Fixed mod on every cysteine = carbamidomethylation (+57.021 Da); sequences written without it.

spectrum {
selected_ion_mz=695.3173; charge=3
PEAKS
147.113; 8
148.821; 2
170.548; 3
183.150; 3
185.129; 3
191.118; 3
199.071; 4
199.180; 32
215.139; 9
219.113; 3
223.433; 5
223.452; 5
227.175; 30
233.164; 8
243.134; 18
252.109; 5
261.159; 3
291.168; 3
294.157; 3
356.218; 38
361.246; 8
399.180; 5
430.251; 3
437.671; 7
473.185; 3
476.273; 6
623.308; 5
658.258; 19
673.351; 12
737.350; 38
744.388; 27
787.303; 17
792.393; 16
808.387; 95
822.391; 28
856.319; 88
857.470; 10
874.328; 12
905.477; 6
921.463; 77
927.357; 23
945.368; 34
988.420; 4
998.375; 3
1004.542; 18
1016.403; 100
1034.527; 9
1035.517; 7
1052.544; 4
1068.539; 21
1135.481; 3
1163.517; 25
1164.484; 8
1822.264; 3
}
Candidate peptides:
- HNFSGDESAAFLANM(+15.99)DTLK - 0.99
Modified residues: oxidation on M15
Calculated monoisotopic mass: 2082.9317 Da
Error: -0.8 ppm
Bond coverage: 14 of 18
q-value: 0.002
Protein: Uncharacterized protein (NVIE_014250, A0A060HK41)
Protein positions: 32-50
Organism: Nitrososphaera viennensis
Precursor neutral mass: 2082.930 Da
Marked peaks: 1016.403 -> b10, 808.387 -> y7, 856.319 -> b8-H2O, 921.463 -> y8, 737.350 -> y6, 945.368 -> b9, 744.388 -> y7-CH4SO, 927.357 -> b9-H2O, 1068.539 -> y9, 658.258 -> b6, 1004.542 -> y9-CH4SO, 787.303 -> b7, 673.351 -> y6-CH4SO, 874.328 -> b8, 857.470 -> y8-CH4SO, 215.139 -> TL internal, 233.164 -> FL-CO internal, 147.113 -> y1, 361.246 -> y3, 437.671 -> b8++, 476.273 -> y4, 623.308 -> y5, 252.109 -> b2, 399.180 -> b3, 473.185 -> b9++, 191.118 -> AF-CO internal, 261.159 -> FL internal, 219.113 -> AF internal, 185.129 -> LA internal

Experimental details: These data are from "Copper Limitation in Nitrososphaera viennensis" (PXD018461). In terms of species, the sample is from Nitrososphaera viennensis EN76. The study examines how the soil ammonia-oxidizing archaeon Nitrososphaera viennensis responds to copper limitation induced by the chelator TETA. Transcriptomics compared copper-limited and copper-replete cultures. Proteomics covered only two copper-limited cultures harvested on day 13, with no control proteomes. Conditions of this sample: strain: EN76; material: cells; treatment: copper limitation (TETA chelator); time: 13 days; extract: TRIzol protein extract. The digesting enzyme was trypsin. The instrument used was Q Exactive Plus. These are deconvoluted peaks, so an ion of higher charge, the precursor included, can appear at its 1+ m/z.